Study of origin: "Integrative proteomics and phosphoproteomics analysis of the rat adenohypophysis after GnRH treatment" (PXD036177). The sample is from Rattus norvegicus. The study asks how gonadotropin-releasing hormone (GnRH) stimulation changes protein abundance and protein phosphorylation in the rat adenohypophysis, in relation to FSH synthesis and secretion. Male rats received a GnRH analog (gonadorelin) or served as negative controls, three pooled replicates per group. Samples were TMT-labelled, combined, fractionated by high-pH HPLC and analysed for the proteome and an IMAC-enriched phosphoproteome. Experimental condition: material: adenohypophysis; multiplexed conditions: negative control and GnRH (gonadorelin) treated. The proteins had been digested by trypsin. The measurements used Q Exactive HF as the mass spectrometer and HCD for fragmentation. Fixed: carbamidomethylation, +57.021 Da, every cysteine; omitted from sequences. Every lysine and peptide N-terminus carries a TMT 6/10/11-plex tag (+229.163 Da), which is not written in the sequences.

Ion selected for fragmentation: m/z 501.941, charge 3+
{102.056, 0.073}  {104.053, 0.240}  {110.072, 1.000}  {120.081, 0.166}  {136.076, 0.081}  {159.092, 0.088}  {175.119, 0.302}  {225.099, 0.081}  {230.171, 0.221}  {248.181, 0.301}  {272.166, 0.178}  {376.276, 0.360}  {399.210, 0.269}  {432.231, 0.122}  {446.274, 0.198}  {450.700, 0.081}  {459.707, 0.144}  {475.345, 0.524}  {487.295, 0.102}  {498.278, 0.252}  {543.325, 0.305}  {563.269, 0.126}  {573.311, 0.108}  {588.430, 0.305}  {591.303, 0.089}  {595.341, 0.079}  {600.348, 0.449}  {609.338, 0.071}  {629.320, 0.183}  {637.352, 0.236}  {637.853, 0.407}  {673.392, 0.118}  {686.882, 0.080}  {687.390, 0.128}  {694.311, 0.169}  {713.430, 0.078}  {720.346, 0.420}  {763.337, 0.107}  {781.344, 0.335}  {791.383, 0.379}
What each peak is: 600.348 = y6, 720.346 = b4, 791.383 = b5, 543.325 = y5, 175.119 = y1, 104.053 = M immonium, 230.171 = whole tag, 446.274 = y4, 272.166 = y5++, 591.303 = b3, 713.430 = y7, 102.056 = E immonium
Top candidate: EMTEALGPGTIR [almost certain, 99%]
Formula: C61[13C]4H111N16[15N]O21S | Bonds covered: 7 of 11 | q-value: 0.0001 | From protein: Major vault protein (Mvp, Q62667) | Observed mass: 1502.801 Da | Stretches of unproven order: E1-T3, G9-I11
Likely interfering peptide: SDMMSHLVK/3 at m/z 502.61, with 376.276 = y1, 432.231 = b2, 475.345 = y2, 563.269 = b3, 588.430 = y3, 694.311 = b4, 781.344 = b5